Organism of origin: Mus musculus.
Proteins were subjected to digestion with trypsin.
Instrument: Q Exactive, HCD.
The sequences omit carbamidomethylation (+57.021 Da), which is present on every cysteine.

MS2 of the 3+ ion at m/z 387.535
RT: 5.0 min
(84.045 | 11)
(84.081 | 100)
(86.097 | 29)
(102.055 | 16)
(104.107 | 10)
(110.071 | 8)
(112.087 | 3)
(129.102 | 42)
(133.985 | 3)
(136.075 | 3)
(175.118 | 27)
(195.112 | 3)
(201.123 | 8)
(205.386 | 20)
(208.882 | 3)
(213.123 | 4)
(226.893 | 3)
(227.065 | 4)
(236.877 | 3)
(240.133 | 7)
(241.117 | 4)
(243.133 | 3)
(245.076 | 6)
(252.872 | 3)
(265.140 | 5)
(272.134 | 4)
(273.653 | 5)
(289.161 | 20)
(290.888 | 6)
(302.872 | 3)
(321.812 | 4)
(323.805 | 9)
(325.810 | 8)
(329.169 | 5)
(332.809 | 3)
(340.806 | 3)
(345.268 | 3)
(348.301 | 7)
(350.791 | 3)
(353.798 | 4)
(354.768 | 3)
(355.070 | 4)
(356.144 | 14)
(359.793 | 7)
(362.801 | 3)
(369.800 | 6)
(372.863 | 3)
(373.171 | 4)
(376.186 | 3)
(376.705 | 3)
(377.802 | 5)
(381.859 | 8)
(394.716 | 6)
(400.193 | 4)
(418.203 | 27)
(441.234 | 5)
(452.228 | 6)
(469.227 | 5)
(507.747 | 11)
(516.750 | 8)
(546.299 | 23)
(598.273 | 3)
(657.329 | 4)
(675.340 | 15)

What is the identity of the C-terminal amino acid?
Arginine, symbol R.

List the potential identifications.
* KEDIEKENR: 0.99

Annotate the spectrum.
immonium E-H2O = 84.045, immonium K-NH3 = 84.081, immonium L/I = 86.097, immonium E = 102.055, immonium R-NH3 = 112.087, y1 = 175.118, ED-H2O internal = 227.065, b2-H2O = 240.133, b2-NH3 = 241.117, IE internal = 243.133, ED internal = 245.076, y4-NH3^2 = 265.140, y2-NH3 = 272.134, y4^2 = 273.653, y2 = 289.161, y5-H2O^2 = 329.169, b3-NH3 = 356.144, b3 = 373.171, p-NH3^3 = 381.859, y6^2 = 394.716, y3-H2O = 400.193, y3 = 418.203, y7^2 = 452.228, b4-NH3 = 469.227, y8-H2O^2 = 507.747, y8^2 = 516.750, y4 = 546.299, b5-NH3 = 598.273, y5-H2O = 657.329, y5 = 675.340

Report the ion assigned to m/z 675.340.
m/z 675.340 is due to y5, that is, the last 5 residues (EKENR), charge 1+.

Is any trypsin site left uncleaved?
2, after K1 and K6.

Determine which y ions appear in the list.
y1, y2, y3, y4, y5, y6, y7 and y8.

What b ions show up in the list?
b3.